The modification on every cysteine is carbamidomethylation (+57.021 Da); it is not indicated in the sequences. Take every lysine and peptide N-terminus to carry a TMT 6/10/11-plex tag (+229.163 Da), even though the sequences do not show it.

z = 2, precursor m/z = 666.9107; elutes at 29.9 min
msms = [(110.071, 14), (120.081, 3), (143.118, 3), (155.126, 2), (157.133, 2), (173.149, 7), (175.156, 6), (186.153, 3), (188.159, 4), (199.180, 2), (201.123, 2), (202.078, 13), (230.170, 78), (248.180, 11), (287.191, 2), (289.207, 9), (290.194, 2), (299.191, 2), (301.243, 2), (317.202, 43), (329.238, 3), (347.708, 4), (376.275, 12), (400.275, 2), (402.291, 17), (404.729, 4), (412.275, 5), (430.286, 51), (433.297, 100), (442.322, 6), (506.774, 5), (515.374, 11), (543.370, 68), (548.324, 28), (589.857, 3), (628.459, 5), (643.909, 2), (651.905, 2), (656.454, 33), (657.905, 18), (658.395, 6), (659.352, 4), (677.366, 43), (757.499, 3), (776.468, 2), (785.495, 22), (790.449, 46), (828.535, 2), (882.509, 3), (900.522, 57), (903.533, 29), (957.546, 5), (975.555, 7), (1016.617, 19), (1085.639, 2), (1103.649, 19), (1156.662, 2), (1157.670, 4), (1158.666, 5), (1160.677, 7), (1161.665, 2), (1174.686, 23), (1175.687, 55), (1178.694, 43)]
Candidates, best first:
1) SLLIEDGK (high)
Modifications: only the fixed ones
Chemical formula: C54[13C]8H107N11[15N]2O18
Calculated monoisotopic mass: 1331.8066 Da
Mass error: +0.2 ppm
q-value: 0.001
Measured neutral mass: 1331.807 Da
Fragment annotation:
ion	m/z
whole tag	230.170
a1	289.207
b1	317.202
y1	376.275
a2	402.291
b2-H2O	412.275
b2	430.286
y2	433.297
a3	515.374
b3	543.370
y3	548.324
a4	628.459
b4	656.454
parent-H2O 2+	657.905
parent-NH3 2+	658.395
y4-H2O	659.352
y4	677.366
a5	757.499
b5	785.495
y5	790.449
b6-H2O	882.509
b6	900.522
y6	903.533
b7	957.546
y7	1016.617

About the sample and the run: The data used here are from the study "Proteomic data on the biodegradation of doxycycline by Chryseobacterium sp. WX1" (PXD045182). Organism: Chryseobacterium sp. P567. Recorded for this sample: strain: WX1; material: cells; time: 24 h; medium: doxycycline degradation medium. Cleaved with trypsin. Measured on Orbitrap Exploris 480 (HCD).